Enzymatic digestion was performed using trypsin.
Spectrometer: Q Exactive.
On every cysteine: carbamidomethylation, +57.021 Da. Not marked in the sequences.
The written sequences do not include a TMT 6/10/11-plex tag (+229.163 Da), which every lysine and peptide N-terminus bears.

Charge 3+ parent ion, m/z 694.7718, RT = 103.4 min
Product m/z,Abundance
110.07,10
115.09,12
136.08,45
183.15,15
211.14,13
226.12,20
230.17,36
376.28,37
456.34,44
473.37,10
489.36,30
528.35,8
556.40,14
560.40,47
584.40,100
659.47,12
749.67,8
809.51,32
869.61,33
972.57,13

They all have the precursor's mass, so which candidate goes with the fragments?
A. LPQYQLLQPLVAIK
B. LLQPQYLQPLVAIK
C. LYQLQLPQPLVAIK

The answer is B.

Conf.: almost certain, 99%
Peak identities: 136.08 imm Y | 183.15 int PL-28 | 211.14 int PL | 226.12 int QP | 230.17 tag ion | 376.28 y1 | 456.34 b2 | 489.36 y2 | 556.40 a3 | 560.40 y3 | 584.40 b3 | 659.47 y4 | 809.51 b5 | 869.61 y6 | 972.57 b6